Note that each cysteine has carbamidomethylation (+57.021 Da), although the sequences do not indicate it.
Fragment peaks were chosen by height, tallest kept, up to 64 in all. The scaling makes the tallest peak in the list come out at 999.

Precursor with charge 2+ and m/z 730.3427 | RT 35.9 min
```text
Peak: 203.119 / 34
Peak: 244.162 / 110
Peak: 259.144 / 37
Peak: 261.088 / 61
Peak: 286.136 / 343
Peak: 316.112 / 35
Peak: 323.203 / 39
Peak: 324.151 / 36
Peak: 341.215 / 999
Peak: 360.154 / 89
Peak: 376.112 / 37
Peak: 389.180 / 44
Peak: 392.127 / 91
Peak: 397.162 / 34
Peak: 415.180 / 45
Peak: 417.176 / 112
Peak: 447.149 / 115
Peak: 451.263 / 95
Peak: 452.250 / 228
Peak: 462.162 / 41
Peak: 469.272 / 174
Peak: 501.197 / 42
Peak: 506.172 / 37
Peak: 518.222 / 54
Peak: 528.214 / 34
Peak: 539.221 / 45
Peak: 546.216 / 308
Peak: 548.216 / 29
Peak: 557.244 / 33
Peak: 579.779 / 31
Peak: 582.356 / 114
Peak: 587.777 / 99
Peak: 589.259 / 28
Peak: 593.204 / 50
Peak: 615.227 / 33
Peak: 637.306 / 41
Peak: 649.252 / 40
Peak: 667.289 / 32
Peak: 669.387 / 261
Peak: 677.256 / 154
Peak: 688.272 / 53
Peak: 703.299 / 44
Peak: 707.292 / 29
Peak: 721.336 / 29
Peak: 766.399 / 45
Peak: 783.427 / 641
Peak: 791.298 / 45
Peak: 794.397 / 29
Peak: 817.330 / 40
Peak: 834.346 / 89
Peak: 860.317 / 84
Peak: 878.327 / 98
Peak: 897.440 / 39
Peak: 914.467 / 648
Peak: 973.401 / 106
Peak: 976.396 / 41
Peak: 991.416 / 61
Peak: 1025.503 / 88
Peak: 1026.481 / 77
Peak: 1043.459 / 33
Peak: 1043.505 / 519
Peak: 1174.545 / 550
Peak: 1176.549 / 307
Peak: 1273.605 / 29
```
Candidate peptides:
  DAVMEMNSIQPPK	near certain
Modified residues: none | Molecular formula: C61H102N16O21S2 | Intensity explained: 82% | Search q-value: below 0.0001 | Neutral mass: 1458.671 Da | Residues the ladder does not order: D1-A2, P12-K13
Peak labels:
- 244.16: y2
- 341.22: y3
- 469.27: y4
- 582.36: y5
- 669.39: y6
- 783.43: y7
- 914.47: y8
- 1043.51: y9
- 1174.55: y10
- 587.78: y10²⁺
- 1273.61: y11
- 637.31: y11²⁺
- 286.14: b3
- 417.18: b4
- 546.22: b5
- 677.26: b6
- 791.30: b7
- 878.33: b8
- 991.42: b9
- 323.20: y3-H2O
- 451.26: y4-H2O
- 452.25: y4-NH3
- 766.40: y7-NH3
- 897.44: y8-NH3
- 1025.50: y9-H2O
- 1026.48: y9-NH3
- 860.32: b8-H2O
- 973.40: b9-H2O
- 389.18: a4
- 518.22: a5
- 721.34: prec-H2O²⁺
- 261.09: internal-ME
- 360.15: internal-VME
- 392.13: internal-MEM
- 462.16: internal-EMNS
- 506.17: internal-MEMN

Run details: Experimental condition: organism: Macaca fascicularis; material: sperm. Proteins were proteolysed with trypsin. Instrument of acquisition: timsTOF Pro.